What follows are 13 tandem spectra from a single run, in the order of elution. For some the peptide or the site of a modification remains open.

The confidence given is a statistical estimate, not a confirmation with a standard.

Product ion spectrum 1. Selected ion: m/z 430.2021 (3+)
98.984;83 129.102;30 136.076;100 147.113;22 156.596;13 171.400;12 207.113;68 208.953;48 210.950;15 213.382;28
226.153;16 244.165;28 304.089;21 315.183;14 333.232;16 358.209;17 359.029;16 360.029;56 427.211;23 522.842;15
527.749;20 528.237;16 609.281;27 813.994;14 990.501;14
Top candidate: AYNSHDDKNPK (very strong)
Peak assignments: 147.113 [y1] | 244.165 [y2] | 358.209 [y3] | 427.211 [y7++] | 527.749 [y9++] | 609.281 [y10++] | 129.102 [y1-H2O] | 226.153 [y2-H2O] | 207.113 [a2] | 136.076 [immonium Y]

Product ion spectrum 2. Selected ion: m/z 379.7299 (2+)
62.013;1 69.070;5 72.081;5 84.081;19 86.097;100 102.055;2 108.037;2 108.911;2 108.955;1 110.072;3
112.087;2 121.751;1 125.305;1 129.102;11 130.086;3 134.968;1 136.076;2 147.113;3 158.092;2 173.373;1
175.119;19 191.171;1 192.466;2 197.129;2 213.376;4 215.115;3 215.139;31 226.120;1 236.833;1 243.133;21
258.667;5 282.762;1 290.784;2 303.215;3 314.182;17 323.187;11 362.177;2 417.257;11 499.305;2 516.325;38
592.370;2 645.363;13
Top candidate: unidentified

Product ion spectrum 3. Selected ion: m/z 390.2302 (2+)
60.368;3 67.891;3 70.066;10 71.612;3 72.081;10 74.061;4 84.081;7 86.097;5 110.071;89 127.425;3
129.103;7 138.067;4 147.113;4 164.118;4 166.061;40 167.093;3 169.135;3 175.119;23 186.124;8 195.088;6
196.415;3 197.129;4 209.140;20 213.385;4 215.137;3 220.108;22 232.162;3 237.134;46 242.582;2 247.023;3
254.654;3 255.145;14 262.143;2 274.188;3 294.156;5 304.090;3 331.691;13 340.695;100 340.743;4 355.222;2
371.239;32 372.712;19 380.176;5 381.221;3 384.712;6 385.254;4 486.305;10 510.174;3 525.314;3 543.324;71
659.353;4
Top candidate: VHGTLPR (moderate)
Peak assignments: 175.119 [y1] | 385.254 [y3] | 486.305 [y4] | 543.324 [y5] | 340.695 [y6++] | 237.134 [b2] | 294.156 [b3] | 255.145 [y2-NH3] | 525.314 [y5-H2O] | 331.691 [y6-H2O++] | 209.140 [a2] | 381.221 [p-H2O++] | 167.093 [int. HG-CO] | 195.088 [int. HG] | 197.129 [int. TL-H2O] | 215.137 [int. TL] | 70.066 [immonium P] | 72.081 [immonium V] | 74.061 [immonium T] | 86.097 [immonium L/I] | 110.071 [immonium H]

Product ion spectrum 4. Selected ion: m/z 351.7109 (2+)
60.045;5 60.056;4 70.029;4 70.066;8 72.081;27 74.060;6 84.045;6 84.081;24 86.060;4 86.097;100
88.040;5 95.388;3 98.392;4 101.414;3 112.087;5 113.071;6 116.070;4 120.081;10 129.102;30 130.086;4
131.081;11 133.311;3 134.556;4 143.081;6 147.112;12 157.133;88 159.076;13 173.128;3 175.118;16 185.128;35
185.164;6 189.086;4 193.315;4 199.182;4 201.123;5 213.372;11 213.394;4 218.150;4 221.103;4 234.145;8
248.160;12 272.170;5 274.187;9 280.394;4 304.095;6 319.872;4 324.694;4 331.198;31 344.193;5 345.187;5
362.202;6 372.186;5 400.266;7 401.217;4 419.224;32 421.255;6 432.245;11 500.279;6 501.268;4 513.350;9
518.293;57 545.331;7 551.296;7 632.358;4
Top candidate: ALVGNTK (strong)
Peak assignments: 147.112 [y1] | 248.160 [y2] | 362.202 [y3] | 419.224 [y4] | 518.293 [y5] | 185.128 [b2] | 129.102 [y1-H2O] | 130.086 [y1-NH3] | 344.193 [y3-H2O] | 401.217 [y4-H2O] | 500.279 [y5-H2O] | 501.268 [y5-NH3] | 157.133 [a2] | 372.186 [int. VGNT] | 72.081 [immonium V] | 74.060 [immonium T] | 84.081 [immonium K-NH3] | 86.097 [immonium L/I]

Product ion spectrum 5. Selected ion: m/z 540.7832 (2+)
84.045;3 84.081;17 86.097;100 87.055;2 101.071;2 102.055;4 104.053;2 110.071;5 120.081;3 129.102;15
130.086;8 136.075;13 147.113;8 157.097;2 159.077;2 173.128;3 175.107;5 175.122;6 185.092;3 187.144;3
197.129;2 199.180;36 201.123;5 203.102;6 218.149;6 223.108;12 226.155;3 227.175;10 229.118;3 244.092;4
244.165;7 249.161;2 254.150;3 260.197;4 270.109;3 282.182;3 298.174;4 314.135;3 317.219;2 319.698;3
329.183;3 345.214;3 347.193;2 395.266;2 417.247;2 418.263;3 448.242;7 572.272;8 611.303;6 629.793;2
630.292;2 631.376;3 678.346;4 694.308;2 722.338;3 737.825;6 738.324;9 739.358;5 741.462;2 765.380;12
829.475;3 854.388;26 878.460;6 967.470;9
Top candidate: ILDQYTEAK (very strong)
Peak assignments: 147.113 [y1] | 218.149 [y2] | 347.193 [y3] | 448.242 [y4] | 611.303 [y5] | 739.358 [y6] | 854.388 [y7] | 967.470 [y8] | 227.175 [b2] | 129.102 [y1-H2O] | 130.086 [y1-NH3] | 201.123 [y2-NH3] | 329.183 [y3-H2O] | 722.338 [y6-NH3] | 199.180 [a2] | 229.118 [int. LD] | 244.092 [int. DQ] | 84.045 [immonium E-H2O] | 84.081 [immonium K-NH3] | 86.097 [immonium L/I] | 101.071 [immonium Q] | 102.055 [immonium E] | 136.075 [immonium Y]

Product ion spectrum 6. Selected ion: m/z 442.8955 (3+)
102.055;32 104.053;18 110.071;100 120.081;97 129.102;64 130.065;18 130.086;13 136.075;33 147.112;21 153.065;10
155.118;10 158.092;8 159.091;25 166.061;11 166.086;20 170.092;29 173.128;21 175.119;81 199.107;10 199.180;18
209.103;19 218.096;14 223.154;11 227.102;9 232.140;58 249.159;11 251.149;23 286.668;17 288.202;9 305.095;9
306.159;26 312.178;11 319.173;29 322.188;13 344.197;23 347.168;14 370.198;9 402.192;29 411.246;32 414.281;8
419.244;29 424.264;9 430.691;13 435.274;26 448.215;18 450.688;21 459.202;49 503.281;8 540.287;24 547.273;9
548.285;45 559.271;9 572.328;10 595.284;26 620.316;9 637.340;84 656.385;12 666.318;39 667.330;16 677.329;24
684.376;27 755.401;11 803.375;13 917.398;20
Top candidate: LKSSSFEELMR (strong)
Peak assignments: 175.119 [y1] | 306.159 [y2] | 419.244 [y3] | 548.285 [y4] | 677.329 [y5] | 503.281 [b5] | 158.092 [y1-NH3] | 102.055 [immonium E] | 104.053 [immonium M] | 120.081 [immonium F]
Probable co-eluting peptide: NMYIHAFTDGR, charge 3, m/z 442.21; its peaks: 232.140 [y2] | 347.168 [y3] | 448.215 [y4] | 595.284 [y5] | 666.318 [y6] | 803.375 [y7]

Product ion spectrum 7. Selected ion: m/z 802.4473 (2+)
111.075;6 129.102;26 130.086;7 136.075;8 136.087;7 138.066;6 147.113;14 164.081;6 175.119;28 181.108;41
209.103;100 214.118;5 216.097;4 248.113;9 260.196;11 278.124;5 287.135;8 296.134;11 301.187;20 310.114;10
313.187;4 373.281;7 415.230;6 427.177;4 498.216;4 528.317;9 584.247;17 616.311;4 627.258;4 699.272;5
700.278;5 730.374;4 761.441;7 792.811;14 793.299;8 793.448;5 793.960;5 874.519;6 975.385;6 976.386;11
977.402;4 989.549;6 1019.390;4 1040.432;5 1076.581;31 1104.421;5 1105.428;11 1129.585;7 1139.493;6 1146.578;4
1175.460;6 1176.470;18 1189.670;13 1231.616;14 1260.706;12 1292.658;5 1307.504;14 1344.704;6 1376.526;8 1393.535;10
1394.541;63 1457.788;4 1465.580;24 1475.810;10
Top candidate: no reliable match

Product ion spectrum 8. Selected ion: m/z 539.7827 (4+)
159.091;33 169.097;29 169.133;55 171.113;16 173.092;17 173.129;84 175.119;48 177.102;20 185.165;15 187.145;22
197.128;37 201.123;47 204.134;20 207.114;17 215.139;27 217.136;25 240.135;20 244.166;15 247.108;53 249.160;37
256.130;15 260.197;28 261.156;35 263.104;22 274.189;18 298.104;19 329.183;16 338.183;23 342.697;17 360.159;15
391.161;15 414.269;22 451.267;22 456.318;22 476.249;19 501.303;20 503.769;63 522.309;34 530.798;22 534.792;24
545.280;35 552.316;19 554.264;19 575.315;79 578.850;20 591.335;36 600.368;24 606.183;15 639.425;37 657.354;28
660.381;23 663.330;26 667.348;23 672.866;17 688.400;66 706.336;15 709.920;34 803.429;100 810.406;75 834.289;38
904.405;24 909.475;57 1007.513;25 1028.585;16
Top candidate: TFHVGGIAGNISEDNKLEVR (weak)
Peak assignments: 175.119 [y1] | 274.189 [y2] | 545.280 [y9++]

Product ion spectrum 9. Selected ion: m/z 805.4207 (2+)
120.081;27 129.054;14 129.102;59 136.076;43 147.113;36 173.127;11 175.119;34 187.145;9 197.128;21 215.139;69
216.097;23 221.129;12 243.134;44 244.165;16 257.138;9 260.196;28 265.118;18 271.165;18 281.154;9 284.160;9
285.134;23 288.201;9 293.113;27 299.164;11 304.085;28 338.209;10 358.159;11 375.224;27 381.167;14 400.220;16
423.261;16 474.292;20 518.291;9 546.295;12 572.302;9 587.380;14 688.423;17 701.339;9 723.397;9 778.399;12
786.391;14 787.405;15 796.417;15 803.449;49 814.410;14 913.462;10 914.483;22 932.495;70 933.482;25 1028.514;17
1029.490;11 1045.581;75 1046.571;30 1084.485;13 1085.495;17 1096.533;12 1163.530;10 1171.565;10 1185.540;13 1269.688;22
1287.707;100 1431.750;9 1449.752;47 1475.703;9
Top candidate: unassigned

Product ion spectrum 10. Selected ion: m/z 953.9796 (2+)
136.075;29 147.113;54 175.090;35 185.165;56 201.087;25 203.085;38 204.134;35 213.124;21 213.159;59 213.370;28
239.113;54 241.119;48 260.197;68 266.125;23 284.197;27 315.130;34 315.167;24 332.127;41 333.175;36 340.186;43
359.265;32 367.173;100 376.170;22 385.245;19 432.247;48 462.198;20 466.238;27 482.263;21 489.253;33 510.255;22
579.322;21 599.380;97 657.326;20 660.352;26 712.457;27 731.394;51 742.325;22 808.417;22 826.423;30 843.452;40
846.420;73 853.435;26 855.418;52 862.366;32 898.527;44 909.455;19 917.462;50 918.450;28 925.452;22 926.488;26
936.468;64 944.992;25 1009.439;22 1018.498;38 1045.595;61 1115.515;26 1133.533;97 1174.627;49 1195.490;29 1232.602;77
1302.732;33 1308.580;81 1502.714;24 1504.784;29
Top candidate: LVAENFVDTADAEVVEGK with an M+1 precursor (strong)
Peak assignments: 147.113 [y1] | 204.134 [y2] | 333.175 [y3] | 432.247 [y4] | 660.352 [y6] | 731.394 [y7] | 846.420 [y8] | 917.462 [y9] | 1018.498 [y10] | 1133.533 [y11] | 1232.602 [y12] | 213.159 [b2] | 284.197 [b3] | 315.167 [y3-H2O] | 1115.515 [y11-H2O] | 510.255 [b5-NH3] | 657.326 [b6-NH3] | 185.165 [a2] | 315.130 [int. AEN] | 462.198 [int. AENF]

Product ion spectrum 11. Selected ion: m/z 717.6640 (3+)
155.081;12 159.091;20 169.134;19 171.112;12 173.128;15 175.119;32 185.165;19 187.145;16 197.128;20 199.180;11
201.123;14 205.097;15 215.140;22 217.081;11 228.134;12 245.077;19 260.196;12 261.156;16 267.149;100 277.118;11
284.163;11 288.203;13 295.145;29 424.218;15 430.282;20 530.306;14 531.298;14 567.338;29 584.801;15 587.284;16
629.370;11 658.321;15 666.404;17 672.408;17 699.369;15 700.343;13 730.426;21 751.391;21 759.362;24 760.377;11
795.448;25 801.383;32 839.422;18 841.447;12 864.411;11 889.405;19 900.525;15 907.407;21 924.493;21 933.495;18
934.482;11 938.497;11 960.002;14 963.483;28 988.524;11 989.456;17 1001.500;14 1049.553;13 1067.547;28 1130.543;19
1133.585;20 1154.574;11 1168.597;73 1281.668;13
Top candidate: FFEDEESITEEEVHAALR (strong)
Peak assignments: 175.119 [y1] | 288.203 [y2] | 430.282 [y4] | 567.338 [y5] | 666.404 [y6] | 795.448 [y7] | 924.493 [y8] | 1154.574 [y10] | 864.411 [y15++] | 295.145 [b2] | 267.149 [a2]

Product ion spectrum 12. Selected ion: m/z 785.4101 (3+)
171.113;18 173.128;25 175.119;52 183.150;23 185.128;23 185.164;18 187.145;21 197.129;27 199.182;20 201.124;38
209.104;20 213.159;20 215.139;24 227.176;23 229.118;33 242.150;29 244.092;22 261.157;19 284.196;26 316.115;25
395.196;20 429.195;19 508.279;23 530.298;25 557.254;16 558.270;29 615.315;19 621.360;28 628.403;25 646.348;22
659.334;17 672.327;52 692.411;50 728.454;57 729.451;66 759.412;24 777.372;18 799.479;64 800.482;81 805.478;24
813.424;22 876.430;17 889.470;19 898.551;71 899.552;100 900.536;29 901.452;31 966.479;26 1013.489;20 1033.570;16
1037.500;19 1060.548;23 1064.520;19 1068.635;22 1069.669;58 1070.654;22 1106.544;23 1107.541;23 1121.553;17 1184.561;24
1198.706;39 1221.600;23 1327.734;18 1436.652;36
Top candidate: LPAYDVLEYGAEDLIALLM[+15.9949]TK (strong)
Peak assignments: 395.196 [y3] | 508.279 [y4] | 621.360 [y5] | 692.411 [y6] | 805.478 [y7] | 1033.570 [y9] | 659.334 [b6] | 901.452 [b8] | 1064.520 [b9] | 1121.553 [b10] | 1436.652 [b13] | 628.403 [y6-CH4SO] | 900.536 [y8-H2O] | 889.470 [y16-NH3++] | 183.150 [a2]

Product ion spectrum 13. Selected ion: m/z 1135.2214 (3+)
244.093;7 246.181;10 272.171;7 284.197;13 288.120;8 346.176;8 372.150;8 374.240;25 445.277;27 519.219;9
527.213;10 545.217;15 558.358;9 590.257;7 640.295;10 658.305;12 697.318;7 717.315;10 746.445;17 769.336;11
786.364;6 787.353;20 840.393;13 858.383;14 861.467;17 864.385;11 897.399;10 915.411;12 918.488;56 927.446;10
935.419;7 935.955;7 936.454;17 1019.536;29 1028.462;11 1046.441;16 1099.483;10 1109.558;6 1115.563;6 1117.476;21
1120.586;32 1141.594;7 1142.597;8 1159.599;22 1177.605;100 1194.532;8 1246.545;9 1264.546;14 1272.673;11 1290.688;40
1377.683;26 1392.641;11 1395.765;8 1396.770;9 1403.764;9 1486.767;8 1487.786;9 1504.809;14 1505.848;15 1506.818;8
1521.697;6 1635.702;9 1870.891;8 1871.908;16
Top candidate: unknown

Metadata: Taxonomy: Maribacter sp. MAR_2009_72. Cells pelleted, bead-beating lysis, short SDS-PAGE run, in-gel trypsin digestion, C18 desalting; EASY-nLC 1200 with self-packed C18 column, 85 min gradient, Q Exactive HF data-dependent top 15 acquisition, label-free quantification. Recorded for this sample: strain: MAR_2009_72 (DSM 29384); material: cells; medium: HaHa_100V with 0.3 g/L casamino acids; treatment: galactose; dose: 2 g/L; time: harvest at OD600 0.25. The digestion used trypsin. Fragment spectra were generated by HCD and measured on Q Exactive HF.